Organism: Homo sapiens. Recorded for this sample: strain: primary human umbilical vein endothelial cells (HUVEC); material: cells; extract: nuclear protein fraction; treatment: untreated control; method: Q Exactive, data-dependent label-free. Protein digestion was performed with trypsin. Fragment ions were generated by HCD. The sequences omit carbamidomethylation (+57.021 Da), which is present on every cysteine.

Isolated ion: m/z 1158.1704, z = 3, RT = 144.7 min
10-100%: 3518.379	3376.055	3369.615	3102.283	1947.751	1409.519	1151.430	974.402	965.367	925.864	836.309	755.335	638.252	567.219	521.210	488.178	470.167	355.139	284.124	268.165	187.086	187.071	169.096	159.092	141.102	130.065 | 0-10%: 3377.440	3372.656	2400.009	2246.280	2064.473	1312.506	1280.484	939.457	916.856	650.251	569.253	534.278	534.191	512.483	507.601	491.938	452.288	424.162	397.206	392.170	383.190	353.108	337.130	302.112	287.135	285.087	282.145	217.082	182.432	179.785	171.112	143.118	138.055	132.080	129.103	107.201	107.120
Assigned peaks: y(3) (392.170), y(4) (521.210), y(5) (650.251), y(7) (836.309), y(8) (965.367), y(10) (1151.430), y(11) (1280.484), y(12) (1409.519), y(16)++ (925.864), y(17) (1947.751), y(17)++ (974.402), b(2) (187.071), b(4) (488.178), b(7) (755.335), b(9) (939.457), y(16)-H2O++ (916.856), b(3)-H2O (355.139), b(4)-H2O (470.167), b(5)-H2O (567.219), b(6)-H2O (638.252), internal PA-CO (141.102), internal AV-CO (143.118), internal PA (169.096), internal AV (171.112), internal SE (217.082), internal PAV (268.165), internal PPS (282.145), internal DPA (284.124), internal WD (302.112), internal DPAV (383.190), internal PAVLA (452.288), immonium W (159.092)
Match: EGWDPAVLASEGLEAPPSEKEEGEEGEEECGR
Est. probability: 90%
Other candidates: -
Modifications: only the fixed ones
Monoisotopic mass: 3471.4896 Da
Share of listed intensity explained: 68%
Bond coverage: 14 of 31
Taxon: Homo sapiens
Neutral mass: 3471.489 Da